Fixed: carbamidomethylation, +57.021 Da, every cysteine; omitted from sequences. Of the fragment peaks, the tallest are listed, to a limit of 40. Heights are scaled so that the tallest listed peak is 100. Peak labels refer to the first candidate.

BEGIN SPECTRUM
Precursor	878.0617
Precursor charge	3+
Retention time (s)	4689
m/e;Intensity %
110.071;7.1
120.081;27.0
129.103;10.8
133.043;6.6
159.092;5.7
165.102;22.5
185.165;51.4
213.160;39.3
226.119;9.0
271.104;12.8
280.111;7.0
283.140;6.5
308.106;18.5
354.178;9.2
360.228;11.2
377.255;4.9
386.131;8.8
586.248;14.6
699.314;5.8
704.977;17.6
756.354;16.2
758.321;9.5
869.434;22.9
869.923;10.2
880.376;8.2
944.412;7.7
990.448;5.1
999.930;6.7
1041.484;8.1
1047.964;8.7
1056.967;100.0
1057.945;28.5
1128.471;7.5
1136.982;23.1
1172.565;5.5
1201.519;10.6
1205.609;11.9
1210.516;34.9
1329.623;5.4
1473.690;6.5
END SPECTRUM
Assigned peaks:
* 271.104 = y2 +HD
* 386.131 = y3 +D
* 586.248 = y5 +SI
* 756.354 = y7 +GI
* 869.434 = y8 +I
* 1041.484 = y10 +GD
* 1201.519 = y11 +C
* 1329.623 = y12 +K
* 880.376 = y16++
* 944.412 = y17++ +Q
* 1056.967 = y19++ +PQ
* 1136.982 = y20++ +C
* 758.321 = y20+++
* 1210.516 = y21++ +F
* 213.160 = b2 +LV
* 360.228 = b3 +F
* 999.930 = y18-NH3++
* 1047.964 = y19-H2O++
* 1128.471 = y20-NH3++
* 185.165 = a2
* 226.119 = internal PQ
* 280.111 = internal FC-CO
* 308.106 = internal FC
* 354.178 = internal PQQ
* 110.071 = immonium H
* 120.081 = immonium F
* 133.043 = immonium C(cam)
Peptide candidates:
1) LVFCPQQAEDDKCGDIGISIDHD: 99%
PTMs: only the fixed ones | Chemical formula: C110H170N30O41S2 | Monoisotopic mass: 2631.1581 Da | Cleavages seen: 13 of 22 | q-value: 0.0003 | Residues whose order the peaks leave open: L1-V2, P5-Q6, A8-D11, G14-D15, G17-I18, S19-I20, H22-D23

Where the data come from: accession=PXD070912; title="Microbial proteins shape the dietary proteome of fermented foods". Metaproteomic survey of 17 fermented foods, each analysed in triplicate, to measure how much microbial protein contributes to the food proteome. This subset holds three tempeh runs. Experimental condition: material: tempeh; extract: SDS lysate, S-Trap tryptic peptides. Digestion protease: trypsin. Acquisition details: instrument Orbitrap Exploris 480, fragmentation HCD.